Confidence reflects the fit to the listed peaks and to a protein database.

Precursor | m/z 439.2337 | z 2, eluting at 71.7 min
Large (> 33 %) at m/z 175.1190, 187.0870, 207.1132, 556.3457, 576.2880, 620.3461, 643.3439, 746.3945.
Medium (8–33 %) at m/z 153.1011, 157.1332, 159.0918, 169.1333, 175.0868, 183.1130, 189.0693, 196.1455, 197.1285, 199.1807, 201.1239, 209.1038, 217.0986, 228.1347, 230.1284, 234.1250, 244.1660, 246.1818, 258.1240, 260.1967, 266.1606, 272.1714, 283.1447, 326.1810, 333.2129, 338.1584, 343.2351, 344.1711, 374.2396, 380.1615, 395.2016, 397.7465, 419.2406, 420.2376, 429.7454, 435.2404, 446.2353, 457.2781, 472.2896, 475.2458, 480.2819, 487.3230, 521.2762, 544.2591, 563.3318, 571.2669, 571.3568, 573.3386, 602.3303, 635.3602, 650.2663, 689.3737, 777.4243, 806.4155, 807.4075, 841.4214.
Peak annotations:
immonium W: 159.0918
a_2: 230.1284
b_2: 258.1240
y_2: 260.1967
y_3: 374.2396
y_6-17^2+: 395.2016
y_4-64: 457.2781
y_4: 521.2762
y_5-64: 556.3457
y_5: 620.3461
y_6: 806.4155
Best hit: AWVM(ox)NIK
Confidence in the match: 0.99
Competing matches: -
Modified residues: oxidation on M4
Calculated mass: 876.4528 Da
Cleavages seen: 5 of 6
Protein: Peroxiredoxin (aq_858, O67024)
Organism: Aquifex aeolicus
Observed mass: 876.453 Da
Termini: one end was not made by the enzyme

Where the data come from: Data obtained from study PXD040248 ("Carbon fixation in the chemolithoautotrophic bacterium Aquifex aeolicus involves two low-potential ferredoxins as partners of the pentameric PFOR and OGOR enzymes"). The analysed material came from Aquifex aeolicus. Protein digestion was performed with trypsin. Mass spectrometer: Q Exactive. Fragmentation method: HCD.